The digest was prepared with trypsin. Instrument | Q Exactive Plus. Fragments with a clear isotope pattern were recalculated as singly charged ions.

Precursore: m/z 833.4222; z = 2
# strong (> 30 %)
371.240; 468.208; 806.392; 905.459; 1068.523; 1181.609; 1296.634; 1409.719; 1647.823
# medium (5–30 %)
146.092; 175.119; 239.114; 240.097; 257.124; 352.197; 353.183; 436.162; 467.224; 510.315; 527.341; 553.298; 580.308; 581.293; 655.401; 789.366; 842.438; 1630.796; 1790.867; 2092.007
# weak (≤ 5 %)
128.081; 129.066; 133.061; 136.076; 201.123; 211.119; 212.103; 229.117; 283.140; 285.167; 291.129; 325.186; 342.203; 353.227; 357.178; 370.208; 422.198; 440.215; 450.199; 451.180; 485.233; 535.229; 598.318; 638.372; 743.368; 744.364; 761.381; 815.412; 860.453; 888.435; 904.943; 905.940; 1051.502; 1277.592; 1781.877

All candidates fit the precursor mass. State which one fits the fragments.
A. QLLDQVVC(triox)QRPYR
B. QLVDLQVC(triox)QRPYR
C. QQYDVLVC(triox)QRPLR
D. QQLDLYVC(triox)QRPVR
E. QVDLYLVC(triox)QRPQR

Choose D, QQLDLYVC(triox)QRPVR.

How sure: 0.90
Marked peaks: 136.076 (Imm-Y), 175.119 (y(1)), 201.123 (internal LD-CO), 229.117 (internal LD), 239.114 (b(2)-H2O), 240.097 (b(2)-NH3), 257.124 (b(2)), 285.167 (internal QR), 342.203 (internal LDL), 352.197 (b(3)-H2O), 353.183 (b(3)-NH3), 353.227 (y(3)-H2O), 357.178 (internal QLD), 370.208 (b(3)), 371.240 (y(3)), 436.162 (internal C(triox)QR), 467.224 (b(4)-H2O), 468.208 (b(4)-NH3), 485.233 (b(4)), 510.315 (y(4)-NH3), 527.341 (y(4)), 535.229 (internal VC(triox)QR), 580.308 (b(5)-H2O), 581.293 (b(5)-NH3), 598.318 (b(5)), 638.372 (y(5)-NH3), 655.401 (y(5)), 743.368 (b(6)-H2O), 761.381 (b(6)), 789.366 (y(6)-NH3), 806.392 (y(6)), 842.438 (b(7)-H2O), 860.453 (b(7)), 888.435 (y(7)-NH3), 905.459 (y(7)), 1051.502 (y(8)-NH3), 1068.523 (y(8)), 1181.609 (y(9)), 1277.592 (b(10)-H2O), 1296.634 (y(10)), 1409.719 (y(11))